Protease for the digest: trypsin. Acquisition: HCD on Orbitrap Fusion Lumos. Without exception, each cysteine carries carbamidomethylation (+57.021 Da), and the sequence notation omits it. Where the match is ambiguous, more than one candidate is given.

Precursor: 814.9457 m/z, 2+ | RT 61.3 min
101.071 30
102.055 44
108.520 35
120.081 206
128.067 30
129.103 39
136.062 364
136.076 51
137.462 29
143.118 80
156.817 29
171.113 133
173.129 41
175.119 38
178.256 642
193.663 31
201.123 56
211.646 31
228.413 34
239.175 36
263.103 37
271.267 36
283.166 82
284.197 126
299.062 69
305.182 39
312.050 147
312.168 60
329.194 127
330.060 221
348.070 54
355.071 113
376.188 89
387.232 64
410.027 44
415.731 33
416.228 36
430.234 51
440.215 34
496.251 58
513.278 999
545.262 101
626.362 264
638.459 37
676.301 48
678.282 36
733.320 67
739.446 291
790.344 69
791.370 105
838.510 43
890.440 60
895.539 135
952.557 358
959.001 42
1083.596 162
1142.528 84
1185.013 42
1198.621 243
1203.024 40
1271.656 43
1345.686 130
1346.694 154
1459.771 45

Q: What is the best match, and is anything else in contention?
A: AVIFDMGGVLIPSPGR
Reliability: 0.99

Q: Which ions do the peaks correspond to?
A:
513.28,y5
952.56,y10
739.45,y7
626.36,y6
1198.62,y12
120.08,immonium F
1083.60,y11
1346.69,y13 iso1
895.54,y9
171.11,b2
1345.69,y13
329.19,y3
284.20,b3
791.37,b8
376.19,internal IFD
143.12,a2
890.44,b9
312.17,y3-NH3
496.25,y5-NH3
838.51,y8
175.12,y1
263.10,internal FD
416.23,y4

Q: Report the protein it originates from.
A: Acyl-CoA dehydrogenase family member 10 (ACAD10, Q6JQN1), residues 44 to 59.